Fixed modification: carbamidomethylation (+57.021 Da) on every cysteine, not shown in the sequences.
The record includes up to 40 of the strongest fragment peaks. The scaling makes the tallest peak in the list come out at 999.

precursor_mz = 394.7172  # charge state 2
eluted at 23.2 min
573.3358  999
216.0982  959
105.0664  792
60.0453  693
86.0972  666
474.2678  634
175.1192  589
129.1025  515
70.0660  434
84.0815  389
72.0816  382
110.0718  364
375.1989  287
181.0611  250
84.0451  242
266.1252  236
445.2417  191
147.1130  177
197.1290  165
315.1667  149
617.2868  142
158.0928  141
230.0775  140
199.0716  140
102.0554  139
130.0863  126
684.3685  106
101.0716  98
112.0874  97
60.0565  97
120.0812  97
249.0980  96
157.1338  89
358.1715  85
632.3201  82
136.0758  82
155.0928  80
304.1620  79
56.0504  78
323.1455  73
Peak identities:
* 573.3358 = y5
* 216.0982 = b2
* 60.0453 = a1
* 474.2678 = y4
* 175.1192 = y1
* 72.0816 = immonium V
* 375.1989 = y3
* 84.0451 = immonium E-H2O
* 315.1667 = b3
* 158.0928 = y1-NH3
* 199.0716 = b2-NH3
* 102.0554 = immonium E
* 684.3685 = y6-NH3
* 101.0716 = immonium Q
* 112.0874 = immonium R-NH3
* 358.1715 = y3-NH3
* 304.1620 = y2
Proposed sequence: SQVVAER
Assignment confidence: 98%
Chemical formula: C32H57N11O12; Precursor error: +1.3 ppm; Intensity explained: 52%; Protein match: Coronin-6 (Coro6, Q920M5); Protein positions: 207-213; Organism: Mus musculus; Order not shown by the fragments: S1-Q2

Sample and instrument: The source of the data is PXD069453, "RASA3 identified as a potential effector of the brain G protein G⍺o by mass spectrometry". The sample was prepared from Mus musculus. The sample: material: whole brain lysate immunoprecipitate; treatment: control IgG IP; extract: gel plug in-gel tryptic digest. Digest: trypsin. The fragmentation method was HCD, and the measurements were made on Q Exactive Plus.